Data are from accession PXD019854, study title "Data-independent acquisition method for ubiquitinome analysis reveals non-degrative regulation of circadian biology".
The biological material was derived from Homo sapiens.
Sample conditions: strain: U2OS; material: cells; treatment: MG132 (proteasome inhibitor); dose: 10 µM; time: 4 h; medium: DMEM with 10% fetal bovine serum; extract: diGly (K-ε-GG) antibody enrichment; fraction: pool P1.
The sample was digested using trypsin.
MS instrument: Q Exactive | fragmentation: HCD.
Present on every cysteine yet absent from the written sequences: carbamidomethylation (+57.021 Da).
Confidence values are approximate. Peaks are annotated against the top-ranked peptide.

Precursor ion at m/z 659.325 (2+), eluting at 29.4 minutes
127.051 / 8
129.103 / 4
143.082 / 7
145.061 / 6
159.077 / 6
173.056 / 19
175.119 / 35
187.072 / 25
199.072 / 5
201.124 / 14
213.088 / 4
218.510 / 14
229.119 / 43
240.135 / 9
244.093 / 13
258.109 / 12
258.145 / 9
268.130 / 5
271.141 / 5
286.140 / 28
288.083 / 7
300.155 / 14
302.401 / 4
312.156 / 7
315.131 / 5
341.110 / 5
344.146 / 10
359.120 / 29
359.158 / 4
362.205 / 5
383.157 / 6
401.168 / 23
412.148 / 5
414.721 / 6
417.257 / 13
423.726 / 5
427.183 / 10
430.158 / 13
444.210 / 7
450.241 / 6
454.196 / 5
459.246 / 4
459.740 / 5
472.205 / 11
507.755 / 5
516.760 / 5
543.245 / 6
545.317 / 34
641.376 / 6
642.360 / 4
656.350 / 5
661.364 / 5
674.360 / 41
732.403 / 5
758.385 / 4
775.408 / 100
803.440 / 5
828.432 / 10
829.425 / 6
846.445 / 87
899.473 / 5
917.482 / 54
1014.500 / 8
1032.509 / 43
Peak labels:
175.119  y1+
417.257  y2+
545.317  y3+
674.360  y4+
775.408  y5+
846.445  y6+
423.726  y6++
917.482  y7+
459.246  y7++
1032.509  y8+
516.760  y8++
173.056  b2+
286.140  b3+
401.168  b4+
472.205  b5+
543.245  b6+
656.350  y4-H2O+
758.385  y5-NH3+
828.432  y6-H2O+
829.425  y6-NH3+
414.721  y6-H2O++
899.473  y7-H2O+
450.241  y7-H2O++
1014.500  y8-H2O+
507.755  y8-H2O++
268.130  b3-H2O+
383.157  b4-H2O+
454.196  b5-H2O+
145.061  a2+
258.145  a3+
444.210  a5+
143.082  int. AA
159.077  int. DA-CO
187.072  int. DA
201.124  int. DI-CO
229.119  int. DI
258.109  int. EQ
300.155  int. IDA
344.146  int. DID
359.158  int. TEQ
Sequence: GDIDAATEQK(+114.04)R (firm)
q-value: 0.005; Source protein: Oxysterol-binding protein-related protein 10 (OSBPL10, Q9BXB5); Residues: 712-722; Residues the ladder does not order: G1-D2